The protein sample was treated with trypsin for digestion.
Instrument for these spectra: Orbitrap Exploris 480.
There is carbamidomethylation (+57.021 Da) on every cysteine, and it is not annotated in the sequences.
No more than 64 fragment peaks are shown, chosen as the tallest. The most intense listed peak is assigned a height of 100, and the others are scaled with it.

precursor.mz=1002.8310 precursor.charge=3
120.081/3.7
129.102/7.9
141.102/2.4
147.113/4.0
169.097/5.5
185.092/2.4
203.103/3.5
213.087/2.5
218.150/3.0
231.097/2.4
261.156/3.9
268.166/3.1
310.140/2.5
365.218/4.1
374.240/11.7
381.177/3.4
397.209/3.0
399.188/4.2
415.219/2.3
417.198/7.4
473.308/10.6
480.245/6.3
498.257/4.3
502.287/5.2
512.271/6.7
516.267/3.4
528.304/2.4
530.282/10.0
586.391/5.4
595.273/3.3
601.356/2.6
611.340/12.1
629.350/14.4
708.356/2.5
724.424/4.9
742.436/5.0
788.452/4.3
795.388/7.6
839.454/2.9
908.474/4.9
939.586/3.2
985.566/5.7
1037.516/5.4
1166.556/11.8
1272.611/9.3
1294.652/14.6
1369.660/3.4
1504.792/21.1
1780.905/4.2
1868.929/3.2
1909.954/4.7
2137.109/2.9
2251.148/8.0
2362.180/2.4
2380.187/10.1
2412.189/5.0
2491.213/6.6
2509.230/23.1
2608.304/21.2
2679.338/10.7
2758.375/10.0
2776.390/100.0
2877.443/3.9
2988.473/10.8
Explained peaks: 120.081 imm(F), 129.102 y1-H2O, 141.102 int PA-CO, 147.113 y1, 169.097 int PA, 203.103 a2, 213.087 b2-H2O, 218.150 y2, 231.097 b2, 268.166 int PAV, 310.140 b3-H2O, 365.218 y3, 381.177 b4-H2O, 397.209 int PAVE, 399.188 b4, 480.245 y4, 498.257 b5, 595.273 y5, 708.356 y6, 795.388 y7, 908.474 y8, 1037.516 y9, 1166.556 y10, 1294.652 y11, 1504.792 y13, 1780.905 y15, 1909.954 y16, 2137.109 y18, 2251.148 y19, 2362.180 y20-H2O, 2380.187 y20, 2491.213 y21-H2O, 2509.230 y21, 2608.304 y22, 2679.338 y23, 2758.375 y24-H2O, 2776.390 y24, 2877.443 y25
Putative peptide: ETPAVEENKVEFEPIKEEISIDDFAK
Confidence: confident, 99%
Intensity explained: 69%
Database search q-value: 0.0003
Observed mass: 3005.471 Da